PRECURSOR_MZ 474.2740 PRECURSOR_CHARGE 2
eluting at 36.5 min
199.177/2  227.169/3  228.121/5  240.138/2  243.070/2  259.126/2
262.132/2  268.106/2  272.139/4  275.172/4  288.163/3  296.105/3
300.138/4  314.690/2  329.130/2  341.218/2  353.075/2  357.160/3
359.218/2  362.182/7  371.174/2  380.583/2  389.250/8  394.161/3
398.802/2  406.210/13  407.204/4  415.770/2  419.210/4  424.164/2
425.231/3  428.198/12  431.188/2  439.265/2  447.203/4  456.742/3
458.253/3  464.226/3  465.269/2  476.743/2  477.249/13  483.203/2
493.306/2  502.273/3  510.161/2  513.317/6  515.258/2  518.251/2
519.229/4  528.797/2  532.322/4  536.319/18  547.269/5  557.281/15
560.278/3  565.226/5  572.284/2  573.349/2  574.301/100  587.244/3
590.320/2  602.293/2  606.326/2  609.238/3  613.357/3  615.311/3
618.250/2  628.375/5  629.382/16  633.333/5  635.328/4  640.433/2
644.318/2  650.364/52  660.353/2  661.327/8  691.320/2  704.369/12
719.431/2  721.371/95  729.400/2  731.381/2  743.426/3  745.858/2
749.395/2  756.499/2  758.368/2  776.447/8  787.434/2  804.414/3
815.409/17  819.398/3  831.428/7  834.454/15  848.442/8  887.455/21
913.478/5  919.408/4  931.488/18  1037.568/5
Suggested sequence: ILFPAMQK (confidence 0.99)
Mods: none
Monoisotopic mass: 946.5310 Da
Error: +2.6 ppm
Intensity explained: 41%
Cleavages seen: 6 of 7
Neutral mass: 946.533 Da
Annotated peaks:
* 275.172 = y2
* 406.210 = y3
* 477.249 = y4
* 574.301 = y5
* 721.371 = y6
* 834.454 = y7
* 557.281 = y5-NH3
* 465.269 = p-H2O^2+
* 300.138 = internal PAM
* 428.198 = internal PAMQ
* 447.203 = internal FPAM

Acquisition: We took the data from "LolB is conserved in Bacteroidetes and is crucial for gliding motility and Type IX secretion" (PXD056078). Sample origin: Flavobacterium johnsoniae. The enzyme used for digestion was trypsin. MS/MS acquired on timsTOF Pro.